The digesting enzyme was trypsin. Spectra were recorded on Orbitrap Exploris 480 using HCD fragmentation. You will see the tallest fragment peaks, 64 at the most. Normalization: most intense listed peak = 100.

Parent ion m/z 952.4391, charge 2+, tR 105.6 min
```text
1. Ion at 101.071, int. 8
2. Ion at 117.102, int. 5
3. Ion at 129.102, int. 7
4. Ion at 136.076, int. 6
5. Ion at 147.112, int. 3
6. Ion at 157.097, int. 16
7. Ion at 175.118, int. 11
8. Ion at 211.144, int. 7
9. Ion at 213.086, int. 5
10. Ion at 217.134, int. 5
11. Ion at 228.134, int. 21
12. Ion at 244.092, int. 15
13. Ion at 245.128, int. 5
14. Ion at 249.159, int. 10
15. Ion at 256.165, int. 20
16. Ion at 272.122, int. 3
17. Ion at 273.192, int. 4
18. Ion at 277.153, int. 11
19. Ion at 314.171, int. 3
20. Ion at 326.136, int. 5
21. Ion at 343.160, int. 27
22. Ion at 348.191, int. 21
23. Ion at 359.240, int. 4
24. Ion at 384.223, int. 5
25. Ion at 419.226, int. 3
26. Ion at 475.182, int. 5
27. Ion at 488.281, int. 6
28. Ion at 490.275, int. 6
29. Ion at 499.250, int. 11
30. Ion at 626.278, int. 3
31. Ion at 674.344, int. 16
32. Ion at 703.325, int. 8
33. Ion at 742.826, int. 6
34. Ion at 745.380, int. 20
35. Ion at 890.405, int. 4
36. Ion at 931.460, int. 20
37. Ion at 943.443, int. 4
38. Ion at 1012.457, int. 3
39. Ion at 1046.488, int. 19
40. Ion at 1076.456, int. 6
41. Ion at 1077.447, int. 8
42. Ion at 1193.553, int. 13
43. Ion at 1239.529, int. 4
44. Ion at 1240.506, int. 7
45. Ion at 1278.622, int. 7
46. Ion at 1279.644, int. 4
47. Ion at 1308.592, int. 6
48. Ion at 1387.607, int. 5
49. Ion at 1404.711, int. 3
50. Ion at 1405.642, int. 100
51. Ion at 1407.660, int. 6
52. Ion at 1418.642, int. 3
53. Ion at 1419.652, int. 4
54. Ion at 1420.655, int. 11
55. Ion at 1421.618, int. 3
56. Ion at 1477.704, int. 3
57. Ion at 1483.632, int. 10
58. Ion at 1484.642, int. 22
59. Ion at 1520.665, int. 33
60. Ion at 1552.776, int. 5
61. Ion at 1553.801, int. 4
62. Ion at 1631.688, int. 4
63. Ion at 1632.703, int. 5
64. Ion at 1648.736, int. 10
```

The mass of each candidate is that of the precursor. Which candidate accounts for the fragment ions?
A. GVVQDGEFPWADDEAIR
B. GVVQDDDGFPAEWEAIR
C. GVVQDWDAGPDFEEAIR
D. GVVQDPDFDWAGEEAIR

GVVQDPDFDWAGEEAIR (D).

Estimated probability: 99%
Fragment assignments:
Q immonium	101.071
a(2)	129.102
b(2)	157.097
y(1)	175.118
int DP	213.086
int VQ	228.134
int QD	244.092
b(3)	256.165
int EAI	314.171
int VQD	343.160
y(3)	359.240
b(4)	384.223
int DPDF	475.182
y(4)	488.281
b(5)	499.250
y(6)	674.344
y(12)(2+)	703.325
y(7)	745.380
y(8)	931.460
prec-H2O(2+)	943.443
y(9)	1046.488
y(10)	1193.553
y(11)	1308.592
y(12)	1405.642
y(13)	1520.665
y(14)-NH3	1631.688
y(14)-NH3 isotope	1632.703
y(14)	1648.736